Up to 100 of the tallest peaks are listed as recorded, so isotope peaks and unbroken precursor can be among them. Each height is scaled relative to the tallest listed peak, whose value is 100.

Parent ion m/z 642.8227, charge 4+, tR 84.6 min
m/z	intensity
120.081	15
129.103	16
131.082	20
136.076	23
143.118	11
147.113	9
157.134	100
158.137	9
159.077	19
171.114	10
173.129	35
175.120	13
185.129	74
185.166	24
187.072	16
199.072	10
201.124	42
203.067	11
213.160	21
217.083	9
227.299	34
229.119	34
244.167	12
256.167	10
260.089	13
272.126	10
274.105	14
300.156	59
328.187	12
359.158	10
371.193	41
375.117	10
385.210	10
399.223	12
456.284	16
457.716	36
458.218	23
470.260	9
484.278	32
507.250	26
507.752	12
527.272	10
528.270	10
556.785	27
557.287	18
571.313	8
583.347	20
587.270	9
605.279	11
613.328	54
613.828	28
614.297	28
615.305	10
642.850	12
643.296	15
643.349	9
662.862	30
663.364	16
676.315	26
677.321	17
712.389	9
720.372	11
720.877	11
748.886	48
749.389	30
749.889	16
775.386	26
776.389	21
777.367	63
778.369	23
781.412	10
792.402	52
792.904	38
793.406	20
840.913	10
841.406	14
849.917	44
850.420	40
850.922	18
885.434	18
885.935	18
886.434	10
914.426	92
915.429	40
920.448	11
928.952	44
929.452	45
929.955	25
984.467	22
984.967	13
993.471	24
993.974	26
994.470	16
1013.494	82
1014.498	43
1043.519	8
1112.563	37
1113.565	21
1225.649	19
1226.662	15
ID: ALADLVESADSGDVLVVHYSGHGTR [almost certain]
Modifications: none; Elemental formula: C110H174N32O39; Calculated monoisotopic mass: 2567.2616 Da; Mass error: +0.0 ppm; Cleavages seen: 20 of 24; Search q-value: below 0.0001; Measured neutral mass: 2567.262 Da; Order not shown by the fragments: A1-L2, G21-T24
Peak assignments:
| m/z | ion |
|---|---|
| 175.120 | y1 +R |
| 527.272 | y5 |
| 614.297 | y6 +S |
| 777.367 | y7 +Y |
| 914.426 | y8 +H |
| 457.716 | y8²⁺ |
| 1013.494 | y9 +V |
| 507.250 | y9²⁺ |
| 1112.563 | y10 +V |
| 556.785 | y10²⁺ |
| 1225.649 | y11 +L |
| 613.328 | y11²⁺ |
| 662.862 | y12²⁺ +V |
| 720.372 | y13²⁺ +D |
| 748.886 | y14²⁺ +G |
| 792.402 | y15²⁺ +S |
| 849.917 | y16²⁺ +D |
| 885.434 | y17²⁺ +A |
| 928.952 | y18²⁺ +S |
| 993.471 | y19²⁺ +E |
| 185.129 | b2 +AL |
| 256.167 | b3 +A |
| 371.193 | b4 +D |
| 484.278 | b5 +L |
| 583.347 | b6 +V |
| 712.389 | b7 +E |
| 840.913 | y16-H2O²⁺ |
| 841.406 | y16-NH3²⁺ |
| 984.467 | y19-H2O²⁺ |
| 781.412 | b8-H2O |
| 157.134 | a2 |
| 456.284 | a5 |
| 131.082 | SA-CO internal |
| 159.077 | SA internal |
| 185.166 | LV-CO internal |
| 187.072 | AD internal |
| 199.072 | ES-H2O internal |
| 201.124 | DL-CO internal |
| 203.067 | DS internal |
| 213.160 | LV internal |
| 217.083 | ES internal |
| 229.119 | DL internal |
| 260.089 | DSG internal |
| 272.126 | GDV internal |
| 274.105 | SAD internal |
| 300.156 | LAD internal |
| 328.187 | DLV internal |
| 359.158 | SGDV internal |
| 375.117 | DSGD internal |
| 385.210 | GDVL internal |
| 399.223 | ADLV internal |
| 136.076 | Imm-Y |
| 158.137 | a2 iso1 |
| 458.218 | y8²⁺ iso1 |
| 507.752 | y9²⁺ iso1 |
| 557.287 | y10²⁺ iso1 |
| 613.828 | y11²⁺ iso1 |
| 615.305 | y6 iso1 |
| 663.364 | y12²⁺ iso1 |
| 720.877 | y13²⁺ iso1 |
| 749.389 | y14²⁺ iso1 |
| 749.889 | y14²⁺ iso2 |
| 778.369 | y7 iso1 |
| 792.904 | y15²⁺ iso1 |
| 793.406 | y15²⁺ iso2 |
| 850.420 | y16²⁺ iso1 |
| 850.922 | y16²⁺ iso2 |
| 885.935 | y17²⁺ iso1 |
| 886.434 | y17²⁺ iso2 |
| 915.429 | y8 iso1 |
| 929.452 | y18²⁺ iso1 |
| 929.955 | y18²⁺ iso2 |
| 984.967 | y19-H2O²⁺ iso1 |
| 993.974 | y19²⁺ iso1 |
| 994.470 | y19²⁺ iso2 |
| 1014.498 | y9 iso1 |
| 1113.565 | y10 iso1 |
| 1226.662 | y11 iso1 |

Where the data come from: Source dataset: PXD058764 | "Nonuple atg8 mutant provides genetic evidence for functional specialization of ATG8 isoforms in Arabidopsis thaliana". Organism: Arabidopsis thaliana. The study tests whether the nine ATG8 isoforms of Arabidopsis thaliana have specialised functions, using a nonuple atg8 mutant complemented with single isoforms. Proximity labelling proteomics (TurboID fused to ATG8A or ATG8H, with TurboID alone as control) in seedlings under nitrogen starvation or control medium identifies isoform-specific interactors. Conditions of this sample: strain: Col-0; material: seedlings, 7-day-old; extract: streptavidin pull-down of biotinylated proteins, on-bead trypsin digest. Protein digestion was performed with trypsin. The fragmentation method was HCD, and the measurements were made on Orbitrap Exploris 480.